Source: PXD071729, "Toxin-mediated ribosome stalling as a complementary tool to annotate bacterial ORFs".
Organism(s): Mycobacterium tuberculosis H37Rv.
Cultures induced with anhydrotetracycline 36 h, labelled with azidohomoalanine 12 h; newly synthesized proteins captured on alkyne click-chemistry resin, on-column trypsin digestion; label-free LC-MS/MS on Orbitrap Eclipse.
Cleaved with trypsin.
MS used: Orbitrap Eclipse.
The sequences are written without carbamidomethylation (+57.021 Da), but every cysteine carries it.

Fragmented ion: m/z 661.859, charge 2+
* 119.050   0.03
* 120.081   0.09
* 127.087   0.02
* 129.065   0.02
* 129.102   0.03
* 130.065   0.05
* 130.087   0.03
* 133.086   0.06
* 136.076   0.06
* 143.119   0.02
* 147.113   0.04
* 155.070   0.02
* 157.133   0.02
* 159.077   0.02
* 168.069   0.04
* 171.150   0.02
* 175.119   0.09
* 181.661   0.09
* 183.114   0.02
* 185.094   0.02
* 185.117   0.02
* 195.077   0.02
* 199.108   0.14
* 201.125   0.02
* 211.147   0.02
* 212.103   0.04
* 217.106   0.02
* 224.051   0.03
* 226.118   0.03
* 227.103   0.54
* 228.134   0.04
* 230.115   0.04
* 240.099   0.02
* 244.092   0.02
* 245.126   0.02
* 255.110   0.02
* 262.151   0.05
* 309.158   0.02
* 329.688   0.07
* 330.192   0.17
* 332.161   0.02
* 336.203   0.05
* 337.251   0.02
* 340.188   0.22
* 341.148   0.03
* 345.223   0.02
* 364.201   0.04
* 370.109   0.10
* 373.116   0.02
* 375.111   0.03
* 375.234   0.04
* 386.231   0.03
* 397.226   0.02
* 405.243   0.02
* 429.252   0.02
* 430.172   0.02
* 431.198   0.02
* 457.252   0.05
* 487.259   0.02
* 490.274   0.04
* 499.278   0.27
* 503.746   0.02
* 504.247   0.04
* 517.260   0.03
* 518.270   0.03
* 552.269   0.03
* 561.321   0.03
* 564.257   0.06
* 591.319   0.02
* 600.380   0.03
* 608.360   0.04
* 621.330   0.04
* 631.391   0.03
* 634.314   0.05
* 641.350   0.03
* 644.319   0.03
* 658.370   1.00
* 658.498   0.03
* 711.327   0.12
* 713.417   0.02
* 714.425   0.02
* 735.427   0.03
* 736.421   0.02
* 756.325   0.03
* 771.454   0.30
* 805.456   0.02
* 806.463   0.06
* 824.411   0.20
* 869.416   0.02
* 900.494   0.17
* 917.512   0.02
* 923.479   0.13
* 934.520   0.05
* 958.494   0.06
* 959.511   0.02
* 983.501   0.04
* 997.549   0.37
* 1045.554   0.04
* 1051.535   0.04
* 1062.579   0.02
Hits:
  (-17.03)-QTIPELPWLSR (confidence 0.99)
Calculated mass: 1321.7030 Da
Explained intensity: 42%
Bonds covered: 8 of 10
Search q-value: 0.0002
Order taken from the database: Q1-I3
Annotation: 175.12 (y1), 262.15 (y2), 375.23 (y3), 561.32 (y4), 658.37 (y5), 329.69 (y5²⁺), 771.45 (y6), 386.23 (y6²⁺), 900.49 (y7), 997.55 (y8), 499.28 (y8²⁺), 552.27 (b5), 245.13 (y2-NH3), 490.27 (y8-H2O²⁺), 195.08 (b2-H2O), 185.09 (a2), 340.19 (internal IPE), 397.23 (internal LPW)